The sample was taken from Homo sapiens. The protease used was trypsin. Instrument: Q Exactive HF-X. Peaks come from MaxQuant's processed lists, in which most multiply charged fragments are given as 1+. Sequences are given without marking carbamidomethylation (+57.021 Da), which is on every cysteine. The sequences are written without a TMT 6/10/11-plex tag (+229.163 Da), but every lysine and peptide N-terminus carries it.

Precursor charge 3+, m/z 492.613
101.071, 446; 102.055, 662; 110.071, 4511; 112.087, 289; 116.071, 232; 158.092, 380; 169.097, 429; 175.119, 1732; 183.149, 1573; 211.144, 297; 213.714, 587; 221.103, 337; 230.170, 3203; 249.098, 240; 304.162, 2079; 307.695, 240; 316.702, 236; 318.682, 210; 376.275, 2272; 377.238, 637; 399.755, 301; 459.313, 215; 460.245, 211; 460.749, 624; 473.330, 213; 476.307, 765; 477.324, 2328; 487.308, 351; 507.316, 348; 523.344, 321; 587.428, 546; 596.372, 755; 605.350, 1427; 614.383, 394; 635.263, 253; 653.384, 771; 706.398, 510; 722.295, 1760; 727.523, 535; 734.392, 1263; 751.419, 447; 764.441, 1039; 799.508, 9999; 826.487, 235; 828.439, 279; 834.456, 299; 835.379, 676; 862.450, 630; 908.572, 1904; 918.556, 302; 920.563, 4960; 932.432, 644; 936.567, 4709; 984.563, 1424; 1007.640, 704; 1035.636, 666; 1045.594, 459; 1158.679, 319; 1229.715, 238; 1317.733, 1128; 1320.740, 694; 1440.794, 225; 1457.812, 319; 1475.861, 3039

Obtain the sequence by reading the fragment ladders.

Neutral precursor mass: 1474.817 Da, from m/z 492.613 at charge 3+.

y-ion series, C-terminus onward, starting at 19.018 (water plus a proton):
y1 376.275: +357.257 = K(+229.16)
y2 477.324: +101.049 = T
y3 614.383: +137.059 = H
Delta (MH+ - last y): 861.44 = a gap, left open

From the N-terminus, the b series, with one proton (1.007) as its origin:
b1 377.238: +376.231 = F with the terminal +229.16
b2 476.307: +99.069 = V
b3 605.350: +129.043 = E
b4 734.392: +129.042 = E
b5 862.450: +128.058 = Q
MH+ less water exceeds the last b ion by 595.36, corresponding to a gap, left open

FVEEQHTK, calculated mass 1474.819 Da, is the peptide that was matched.

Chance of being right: 99%
Peak identities: imm(H) = 110.071 | tag ion = 230.170 | y2 = 477.324 | y1 = 376.275 | b3 = 605.350 | b4 = 734.392 | b2 = 476.307 | y3-H2O = 596.372 | imm(E) = 102.055 | b1 = 377.238 | b5 = 862.450 | a4 = 706.398 | imm(Q) = 101.071 | y3 = 614.383 | a5 = 834.456 | y3++ = 307.695 | y2-H2O = 459.313